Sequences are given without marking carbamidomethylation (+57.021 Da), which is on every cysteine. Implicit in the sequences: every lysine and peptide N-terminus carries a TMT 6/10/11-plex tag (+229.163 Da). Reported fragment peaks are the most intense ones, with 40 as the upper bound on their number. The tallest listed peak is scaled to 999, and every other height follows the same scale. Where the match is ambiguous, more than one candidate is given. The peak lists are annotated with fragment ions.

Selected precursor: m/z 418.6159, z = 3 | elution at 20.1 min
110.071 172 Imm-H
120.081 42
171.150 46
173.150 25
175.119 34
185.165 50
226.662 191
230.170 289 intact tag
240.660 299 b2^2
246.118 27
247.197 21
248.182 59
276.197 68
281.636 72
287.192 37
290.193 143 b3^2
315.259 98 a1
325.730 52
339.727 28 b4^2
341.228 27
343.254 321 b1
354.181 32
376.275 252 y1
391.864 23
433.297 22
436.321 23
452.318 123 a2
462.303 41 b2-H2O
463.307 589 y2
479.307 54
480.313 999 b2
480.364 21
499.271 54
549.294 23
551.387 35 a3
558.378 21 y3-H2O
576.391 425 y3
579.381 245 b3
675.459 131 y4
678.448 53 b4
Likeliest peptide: LHVVISK (high)
Chemical formula: C53[13C]8H106N12[15N]2O13
Monoisotopic mass: 1252.8273 Da
Explained intensity: 81%
Bonds covered: 6 of 6
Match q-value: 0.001
Taxon: Gallus gallus
Precursor neutral mass: 1252.826 Da
Stretches of unproven order: none

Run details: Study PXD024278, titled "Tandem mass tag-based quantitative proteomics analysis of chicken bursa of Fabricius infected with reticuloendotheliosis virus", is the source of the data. Derived from Gallus gallus. Conditions of this sample: strain: specific-pathogen-free chicken; material: bursa of Fabricius; fraction: 8. Proteolysis was carried out with trypsin. The mass spectrometer used was Q Exactive Plus, with HCD as the fragmentation method.